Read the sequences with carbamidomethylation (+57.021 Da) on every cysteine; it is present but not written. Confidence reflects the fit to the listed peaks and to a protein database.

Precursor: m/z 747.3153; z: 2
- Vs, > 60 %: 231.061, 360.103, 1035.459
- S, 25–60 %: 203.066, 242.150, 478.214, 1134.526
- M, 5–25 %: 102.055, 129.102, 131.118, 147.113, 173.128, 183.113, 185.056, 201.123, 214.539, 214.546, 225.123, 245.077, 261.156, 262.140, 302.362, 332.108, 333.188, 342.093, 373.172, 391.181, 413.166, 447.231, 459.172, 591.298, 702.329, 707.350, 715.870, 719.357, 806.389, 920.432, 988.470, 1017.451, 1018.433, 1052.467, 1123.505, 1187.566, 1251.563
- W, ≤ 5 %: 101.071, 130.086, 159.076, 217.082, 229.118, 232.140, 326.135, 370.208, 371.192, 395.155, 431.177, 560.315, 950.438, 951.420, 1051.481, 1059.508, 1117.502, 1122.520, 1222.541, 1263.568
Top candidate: DDEVDNSQLSEDK
Chance of being right: 0.99
Mods: none
Precursor error: -0.3 ppm
Intensity explained: 77%
Order not shown by the fragments: none
Identified fragments: 360.103 b3, 1035.459 y9, 231.061 b2, 478.214 y4, 242.150 int. QL, 1134.526 y10, 203.066 a2, 920.432 y8, 806.389 y7, 591.298 y5, 102.055 imm(E), 262.140 y2, 129.102 y1-18, 342.093 b3-18, 147.113 y1, 183.113 int. LS-18, 332.108 a3, 201.123 int. LS, 459.172 b4, 245.077 int. DE, 1018.433 y9-17, 719.357 y6, 391.181 y3, 373.172 y3-18, 173.128 int. LS-28, 1017.451 y9-18, 702.329 y6-17, 431.177 a4, 229.118 int. EV, 1117.502 y10-17, 101.071 imm(Q), 217.082 int. SE, 130.086 y1-17, 1263.568 y11

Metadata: In terms of species, the sample is from Legionella pneumophila. The protein sample was treated with trypsin for digestion. Setup: Q Exactive, HCD.